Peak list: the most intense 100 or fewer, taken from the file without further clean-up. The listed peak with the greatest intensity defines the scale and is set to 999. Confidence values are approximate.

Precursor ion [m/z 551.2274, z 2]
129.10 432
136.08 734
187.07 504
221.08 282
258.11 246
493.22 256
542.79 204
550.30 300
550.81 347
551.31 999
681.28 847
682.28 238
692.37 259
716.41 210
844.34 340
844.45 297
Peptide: DAAYGMGC(cam)TR
Confidence in the match: good
Next best: none
Chemical formula: C43H68N14O16S2
Calculated mass: 1100.4379 Da
Precursor error: +2.1 ppm
Intensity explained: 49%
Bonds covered: 4 of 9
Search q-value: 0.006
Precursor neutral mass: 1100.440 Da
Order not shown by the fragments: D1-A2, G5-M6, G7-R10
Fragment annotation: 136.08 = immonium Y | 187.07 = b2 | 258.11 = b3 | 493.22 = y4 | 681.28 = y6 | 682.28 = y6 isotope | 844.34 = y7

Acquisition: Sample details: material: biological traces on historical clothing; extract: SDS-PAGE single band, trypsin digest. Protease for the digest: trypsin. The experiment used Orbitrap Astral as its mass spectrometer.